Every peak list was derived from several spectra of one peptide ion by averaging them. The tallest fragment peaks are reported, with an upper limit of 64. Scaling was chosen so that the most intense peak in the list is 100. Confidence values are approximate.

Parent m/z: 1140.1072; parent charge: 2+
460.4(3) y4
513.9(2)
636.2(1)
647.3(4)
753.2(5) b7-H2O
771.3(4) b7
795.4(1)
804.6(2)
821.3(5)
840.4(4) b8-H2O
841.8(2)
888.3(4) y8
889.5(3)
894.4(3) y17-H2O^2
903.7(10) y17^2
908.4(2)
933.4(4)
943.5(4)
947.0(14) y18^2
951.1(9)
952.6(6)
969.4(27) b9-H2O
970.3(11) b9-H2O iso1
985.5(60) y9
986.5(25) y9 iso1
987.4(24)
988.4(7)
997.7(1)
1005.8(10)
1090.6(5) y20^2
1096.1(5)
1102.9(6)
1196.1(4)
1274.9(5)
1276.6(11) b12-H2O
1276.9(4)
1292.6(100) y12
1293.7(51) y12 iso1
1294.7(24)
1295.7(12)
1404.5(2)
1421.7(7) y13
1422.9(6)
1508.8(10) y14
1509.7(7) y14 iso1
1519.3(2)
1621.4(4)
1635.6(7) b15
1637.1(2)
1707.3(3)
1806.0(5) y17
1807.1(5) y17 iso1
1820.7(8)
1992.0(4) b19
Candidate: VTWSPSLSEPPLPPFAIGDLR, confident
Formula: C107H163N25O30; Calculated monoisotopic mass: 2278.1998 Da; Matched intensity: 69%; Cleavages seen: 11 of 20; From protein: Large ribosomal subunit protein uL24m (mrpl40, O14178)

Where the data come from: Organism(s): Schizosaccharomyces pombe. Acquired with CID fragmentation. Low-resolution MS/MS; allow 0.5 m/z on fragment masses.